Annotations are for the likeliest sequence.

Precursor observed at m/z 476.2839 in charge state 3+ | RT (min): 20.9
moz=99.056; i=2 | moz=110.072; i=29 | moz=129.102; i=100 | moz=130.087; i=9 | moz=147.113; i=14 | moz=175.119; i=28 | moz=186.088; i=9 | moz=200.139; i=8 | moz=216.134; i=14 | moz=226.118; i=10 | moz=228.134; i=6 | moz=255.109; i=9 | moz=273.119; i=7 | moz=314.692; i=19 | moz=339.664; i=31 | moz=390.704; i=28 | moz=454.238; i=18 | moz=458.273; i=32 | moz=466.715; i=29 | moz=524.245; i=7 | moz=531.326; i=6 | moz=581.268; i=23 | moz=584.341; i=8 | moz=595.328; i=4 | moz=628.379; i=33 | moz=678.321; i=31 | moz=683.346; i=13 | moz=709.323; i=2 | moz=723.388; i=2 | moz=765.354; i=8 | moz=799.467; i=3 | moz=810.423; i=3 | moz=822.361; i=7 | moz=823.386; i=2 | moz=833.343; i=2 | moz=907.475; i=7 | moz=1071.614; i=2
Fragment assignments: 147.113 y1 +K, 531.326 y5, 628.379 y6 +P, 314.692 y6++, 1071.614 y10, 584.341 b5, 799.467 b7 +SK, 129.102 y1-H2O, 130.087 y1-NH3, 226.118 b2-NH3
Peptide: KNILDSKPAANKK (confidence 90%)
Modified residues: none | Formula: C62H111N19O19 | Calculated monoisotopic mass: 1425.8304 Da | Explained intensity: 36% | Cleavages seen: 5 of 12 | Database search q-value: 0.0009 | Precursor neutral mass: 1425.830 Da

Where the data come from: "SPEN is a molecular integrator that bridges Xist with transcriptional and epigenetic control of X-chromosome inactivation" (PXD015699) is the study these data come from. Organism of origin: Mus musculus. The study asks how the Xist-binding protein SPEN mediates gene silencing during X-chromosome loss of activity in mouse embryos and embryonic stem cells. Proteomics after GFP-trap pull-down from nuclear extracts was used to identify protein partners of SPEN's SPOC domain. Sample details: material: nuclear extract; extract: GFP-trap immunoprecipitate. Digestion enzyme: trypsin. Spectra were recorded on Q Exactive HF-X using HCD fragmentation.